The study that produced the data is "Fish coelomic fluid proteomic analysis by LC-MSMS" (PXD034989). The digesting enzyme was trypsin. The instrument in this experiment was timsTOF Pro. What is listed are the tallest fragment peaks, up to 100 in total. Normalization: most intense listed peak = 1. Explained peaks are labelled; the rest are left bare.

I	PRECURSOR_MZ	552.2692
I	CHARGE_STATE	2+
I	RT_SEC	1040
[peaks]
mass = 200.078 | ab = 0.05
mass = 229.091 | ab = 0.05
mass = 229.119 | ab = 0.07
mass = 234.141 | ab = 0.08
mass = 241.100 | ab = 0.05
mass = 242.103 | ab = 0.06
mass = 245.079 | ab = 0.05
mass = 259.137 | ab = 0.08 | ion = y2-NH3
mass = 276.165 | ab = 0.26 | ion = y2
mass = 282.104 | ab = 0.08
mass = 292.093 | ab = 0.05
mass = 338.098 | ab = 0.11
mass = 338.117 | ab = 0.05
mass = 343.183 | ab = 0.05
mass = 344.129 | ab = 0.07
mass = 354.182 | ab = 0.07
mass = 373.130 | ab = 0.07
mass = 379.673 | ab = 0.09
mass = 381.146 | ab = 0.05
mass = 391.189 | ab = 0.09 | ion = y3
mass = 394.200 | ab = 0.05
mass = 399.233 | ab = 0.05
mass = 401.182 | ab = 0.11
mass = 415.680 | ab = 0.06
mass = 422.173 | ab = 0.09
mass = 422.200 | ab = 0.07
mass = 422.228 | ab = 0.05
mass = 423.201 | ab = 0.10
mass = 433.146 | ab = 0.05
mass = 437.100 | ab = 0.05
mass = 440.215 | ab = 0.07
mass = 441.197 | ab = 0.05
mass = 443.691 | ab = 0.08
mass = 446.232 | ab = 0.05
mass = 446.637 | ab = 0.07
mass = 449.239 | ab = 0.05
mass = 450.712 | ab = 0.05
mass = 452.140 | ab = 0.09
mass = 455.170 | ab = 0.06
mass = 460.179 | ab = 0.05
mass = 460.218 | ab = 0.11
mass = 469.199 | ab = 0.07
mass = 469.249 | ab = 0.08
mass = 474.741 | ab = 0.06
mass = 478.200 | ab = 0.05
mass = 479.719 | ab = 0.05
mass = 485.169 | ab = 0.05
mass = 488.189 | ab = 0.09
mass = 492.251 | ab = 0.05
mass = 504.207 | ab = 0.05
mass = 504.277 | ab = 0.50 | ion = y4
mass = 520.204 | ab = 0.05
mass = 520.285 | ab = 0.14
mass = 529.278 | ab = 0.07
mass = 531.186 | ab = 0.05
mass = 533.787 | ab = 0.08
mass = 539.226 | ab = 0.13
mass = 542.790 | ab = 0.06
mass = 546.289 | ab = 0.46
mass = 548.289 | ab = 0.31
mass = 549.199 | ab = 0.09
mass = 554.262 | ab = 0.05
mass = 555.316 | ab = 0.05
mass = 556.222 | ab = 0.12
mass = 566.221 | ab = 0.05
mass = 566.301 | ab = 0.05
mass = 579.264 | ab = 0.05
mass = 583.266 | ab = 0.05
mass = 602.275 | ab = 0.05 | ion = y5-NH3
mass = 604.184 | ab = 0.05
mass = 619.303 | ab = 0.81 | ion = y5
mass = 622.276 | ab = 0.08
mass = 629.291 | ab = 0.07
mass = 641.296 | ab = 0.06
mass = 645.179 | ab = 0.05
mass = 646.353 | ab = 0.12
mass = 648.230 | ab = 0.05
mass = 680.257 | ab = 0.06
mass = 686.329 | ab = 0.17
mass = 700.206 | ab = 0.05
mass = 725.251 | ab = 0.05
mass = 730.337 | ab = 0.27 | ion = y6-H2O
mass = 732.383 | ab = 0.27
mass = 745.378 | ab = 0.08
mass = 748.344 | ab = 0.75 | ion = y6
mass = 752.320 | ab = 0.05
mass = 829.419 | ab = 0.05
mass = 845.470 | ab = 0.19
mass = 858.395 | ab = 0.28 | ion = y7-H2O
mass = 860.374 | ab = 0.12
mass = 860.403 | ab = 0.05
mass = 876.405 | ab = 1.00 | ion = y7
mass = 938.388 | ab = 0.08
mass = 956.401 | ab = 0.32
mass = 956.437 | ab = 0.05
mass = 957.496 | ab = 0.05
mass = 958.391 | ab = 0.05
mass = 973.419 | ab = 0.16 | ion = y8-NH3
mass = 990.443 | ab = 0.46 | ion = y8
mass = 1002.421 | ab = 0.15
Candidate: INQEDLDTR
Match confidence: high
Chemical formula: C44H74N14O19
Calculated monoisotopic mass: 1102.5255 Da
Mass error: -1.5 ppm
Bond coverage: 7 of 8
Order taken from the database: T8-R9